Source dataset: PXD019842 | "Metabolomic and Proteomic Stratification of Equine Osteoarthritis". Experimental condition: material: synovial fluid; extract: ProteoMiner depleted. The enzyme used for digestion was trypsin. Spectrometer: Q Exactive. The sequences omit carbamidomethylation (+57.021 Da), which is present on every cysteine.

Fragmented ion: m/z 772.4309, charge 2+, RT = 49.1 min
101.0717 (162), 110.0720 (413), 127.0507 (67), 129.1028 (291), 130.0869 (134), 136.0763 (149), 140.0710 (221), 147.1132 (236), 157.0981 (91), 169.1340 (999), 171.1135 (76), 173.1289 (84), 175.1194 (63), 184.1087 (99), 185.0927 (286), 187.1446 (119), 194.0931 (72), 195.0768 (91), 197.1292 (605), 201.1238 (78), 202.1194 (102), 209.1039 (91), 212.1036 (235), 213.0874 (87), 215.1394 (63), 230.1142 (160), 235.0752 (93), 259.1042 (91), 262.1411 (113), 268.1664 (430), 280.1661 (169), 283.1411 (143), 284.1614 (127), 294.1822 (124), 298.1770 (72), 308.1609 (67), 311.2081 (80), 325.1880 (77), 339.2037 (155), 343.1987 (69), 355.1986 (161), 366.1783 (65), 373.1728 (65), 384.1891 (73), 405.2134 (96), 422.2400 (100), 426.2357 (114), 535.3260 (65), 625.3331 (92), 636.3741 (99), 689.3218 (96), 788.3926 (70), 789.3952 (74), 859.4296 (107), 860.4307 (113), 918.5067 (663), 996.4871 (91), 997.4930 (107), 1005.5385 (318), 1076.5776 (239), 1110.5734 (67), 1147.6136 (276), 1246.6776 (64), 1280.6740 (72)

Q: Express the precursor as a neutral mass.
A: 1542.847 Da, obtained as 2 × (m/z − 1.00728).

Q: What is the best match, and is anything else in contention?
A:
* LSPVAASPGQTLQFK [almost certain]

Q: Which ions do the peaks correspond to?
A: [(147.1132, "y1"), (294.1822, "y2"), (422.2400, "y3"), (535.3260, "y4"), (636.3741, "y5"), (918.5067, "y8"), (1005.5385, "y9"), (1076.5776, "y10"), (1147.6136, "y11"), (1246.6776, "y12"), (201.1238, "b2"), (298.1770, "b3"), (129.1028, "y1-H2O"), (130.0869, "y1-NH3"), (405.2134, "y3-NH3"), (280.1661, "b3-H2O"), (173.1289, "a2"), (268.1664, "internal PVA"), (283.1411, "internal PGQ"), (284.1614, "internal SPV"), (339.2037, "internal PVAA"), (355.1986, "internal SPVA"), (384.1891, "internal PGQT"), (426.2357, "internal PVAAS"), (625.3331, "internal PGQTLQ"), (101.0717, "immonium Q")]
Probable co-eluting peptide: QTIGNSCGTIGLIHAVANNQDK (3+), giving b2 230.1142, y2 262.1411, b3 343.1987, y6 689.3218, y7 788.3926, y8 859.4296, y9 996.4871